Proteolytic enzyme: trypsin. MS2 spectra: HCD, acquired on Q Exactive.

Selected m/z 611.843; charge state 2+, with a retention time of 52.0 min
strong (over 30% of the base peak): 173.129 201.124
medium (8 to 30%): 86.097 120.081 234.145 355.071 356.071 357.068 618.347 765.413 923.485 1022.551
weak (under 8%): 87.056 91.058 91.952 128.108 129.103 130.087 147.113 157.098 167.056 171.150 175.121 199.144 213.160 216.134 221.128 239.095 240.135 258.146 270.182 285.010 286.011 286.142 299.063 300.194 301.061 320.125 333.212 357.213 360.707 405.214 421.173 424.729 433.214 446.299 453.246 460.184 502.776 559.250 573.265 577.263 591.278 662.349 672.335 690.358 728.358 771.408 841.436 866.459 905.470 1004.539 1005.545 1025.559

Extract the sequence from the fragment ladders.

A neutral mass of 1221.671 Da follows from the precursor at m/z 611.843 with charge 2+.

Here is the y series, read from the C-terminus and starting from water plus a proton (19.018):
y1 147.113: +128.095 = K
y2 234.145: +87.032 = S
y3 333.212: +99.067 = V
y4 446.299: +113.087 = L/I
y6 618.347: +172.048 = a gap consistent with D + G
y7 765.413: +147.066 = F
y8 866.459: +101.046 = T
y9 923.485: +57.026 = G
y10 1022.551: +99.066 = V
Last y ion to whole peptide (MH+): 200.13 = a gap consistent with L/I + S, or T + V

Reading from the N-terminal end, the b series starts at a proton (1.007):
b2 201.124: +200.117 = a gap consistent with L/I + S, or T + V
b3 300.194: +99.070 = V
b4 357.213: +57.019 = G
b? 662.349: +305.136 = unidentified residues

Joining the ladders at b 662.349 and y 618.347: 57.01 = G
Joining the ladders at b 662.349 and y 446.299: 115.04 = D

Result: {200.117}VGTFGDLVSK, incomplete where a mass is shown. Each L may be isoleucine.

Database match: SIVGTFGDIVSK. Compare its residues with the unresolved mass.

200.117 = SI (calculated 200.116)
Calculated mass 1221.661 Da; observed 1221.671 Da.

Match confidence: 0.99
Ion assignments: 147.113 [y1]; 234.145 [y2]; 333.212 [y3]; 446.299 [y4]; 618.347 [y6]; 765.413 [y7]; 866.459 [y8]; 923.485 [y9]; 1022.551 [y10]; 201.124 [b2]; 300.194 [b3]; 357.213 [b4]; 662.349 [b7]; 129.103 [y1-H2O]; 130.087 [y1-NH3]; 216.134 [y2-H2O]; 424.729 [y8-H2O++]; 905.470 [y9-H2O]; 453.246 [y9-H2O++]; 1004.539 [y10-H2O]; 1005.545 [y10-NH3]; 502.776 [y10-H2O++]; 173.129 [a2]; 157.098 [internal-VG]; 213.160 [internal-IV]; 240.135 [internal-VGT-H2O]; 258.146 [internal-VGT]; 270.182 [internal-IVG]; 286.142 [internal-GDI]; 320.125 [internal-FGD]; 405.214 [internal-VGTF]; 421.173 [internal-TFGD]; 86.097 [immonium L/I]; 120.081 [immonium F]